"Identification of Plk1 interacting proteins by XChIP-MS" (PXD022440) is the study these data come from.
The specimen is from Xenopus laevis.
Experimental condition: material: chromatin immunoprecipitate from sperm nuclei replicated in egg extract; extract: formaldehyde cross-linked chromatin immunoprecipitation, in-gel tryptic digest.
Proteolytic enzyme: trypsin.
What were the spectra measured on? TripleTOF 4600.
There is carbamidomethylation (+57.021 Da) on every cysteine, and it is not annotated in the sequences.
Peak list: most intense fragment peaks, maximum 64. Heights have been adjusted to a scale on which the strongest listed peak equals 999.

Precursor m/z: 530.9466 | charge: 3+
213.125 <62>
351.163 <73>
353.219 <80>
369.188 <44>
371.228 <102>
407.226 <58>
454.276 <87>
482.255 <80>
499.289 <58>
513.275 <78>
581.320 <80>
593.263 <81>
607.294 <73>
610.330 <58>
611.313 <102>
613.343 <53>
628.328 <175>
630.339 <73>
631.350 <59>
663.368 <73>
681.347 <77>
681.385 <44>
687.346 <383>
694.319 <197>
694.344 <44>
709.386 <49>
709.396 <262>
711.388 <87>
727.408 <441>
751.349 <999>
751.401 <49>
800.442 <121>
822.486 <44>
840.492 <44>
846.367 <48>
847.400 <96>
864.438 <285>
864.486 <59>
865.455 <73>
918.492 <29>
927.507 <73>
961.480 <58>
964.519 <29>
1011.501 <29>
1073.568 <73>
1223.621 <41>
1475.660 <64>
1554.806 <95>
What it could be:
* EKLEQVLGSM[Oxidation]QANK 90%
Modifications: oxidation on M10
Chemical formula: C66H115N19O24S
Explained intensity: 55%
Cleavages seen: 4 of 13
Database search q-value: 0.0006
Neutral mass: 1589.818 Da
Fragment assignments:
| m/z | ion |
|---|---|
| 353.219 | b3-18 |
| 482.255 | y9^2+ |
| 499.289 | int KLEQ |
| 607.294 | y5 |
| 610.330 | b5-18 |
| 611.313 | b5-17 |
| 687.346 | y7-64 |
| 709.396 | b6-18 |
| 727.408 | b6 |
| 751.349 | y7 |
| 822.486 | b7-18 |
| 840.492 | b7 |
| 847.400 | y8-17 |
| 864.438 | y8 |